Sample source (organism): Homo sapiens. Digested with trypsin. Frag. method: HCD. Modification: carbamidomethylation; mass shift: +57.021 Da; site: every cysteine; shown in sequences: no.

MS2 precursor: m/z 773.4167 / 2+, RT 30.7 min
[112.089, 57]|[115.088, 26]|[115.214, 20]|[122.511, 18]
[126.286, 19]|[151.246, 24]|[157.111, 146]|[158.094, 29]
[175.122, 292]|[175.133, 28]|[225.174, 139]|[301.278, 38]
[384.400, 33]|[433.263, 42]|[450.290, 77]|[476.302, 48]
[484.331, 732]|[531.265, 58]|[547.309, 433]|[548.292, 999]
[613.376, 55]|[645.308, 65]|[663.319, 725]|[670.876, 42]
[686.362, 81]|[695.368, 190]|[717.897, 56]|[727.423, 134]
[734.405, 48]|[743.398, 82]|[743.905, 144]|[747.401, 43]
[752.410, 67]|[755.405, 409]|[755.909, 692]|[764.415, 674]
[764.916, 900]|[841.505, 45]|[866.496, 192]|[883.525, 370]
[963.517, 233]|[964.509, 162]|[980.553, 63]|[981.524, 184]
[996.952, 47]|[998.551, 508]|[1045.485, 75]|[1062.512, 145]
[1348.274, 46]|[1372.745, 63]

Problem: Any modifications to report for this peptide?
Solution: No, none.

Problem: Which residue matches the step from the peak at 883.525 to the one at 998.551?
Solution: That is a gap of 115.026, so it matches aspartate (D) (residue mass 115.027).

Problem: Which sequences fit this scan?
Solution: RLYDDRNEPVLR, almost certain

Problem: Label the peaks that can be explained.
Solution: 548.292 (b4), 764.916 (parent-NH3^2+), 484.331 (y4), 663.319 (b5), 764.415 (parent-H2O^2+), 998.551 (y8), 883.525 (y7), 175.122 (y1), 866.496 (y7-NH3), 695.368 (y11^2+), 981.524 (y8-NH3), 157.111 (y1-H2O), 1062.512 (b8), 727.423 (y6), 686.362 (b11^2+), 1045.485 (b8-NH3), 645.308 (b5-H2O), 531.265 (b4-NH3), 112.089 (imm(R-NH3)), 613.376 (y5), 433.263 (b3), 158.094 (y1-NH3)

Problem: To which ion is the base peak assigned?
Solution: The ion at m/z 548.292 is b4, corresponding to the first 4 residues (RLYD), charge 1+.

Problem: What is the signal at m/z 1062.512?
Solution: The annotation at m/z 1062.512 is b8, which stands for the first 8 residues (RLYDDRNE), charge 1+.

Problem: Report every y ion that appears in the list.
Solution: y1, y4, y5, y6, y7, y8 and y11.

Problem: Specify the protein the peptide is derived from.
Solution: Mucin-15 (MUC15, Q8N387), residues 273 to 284.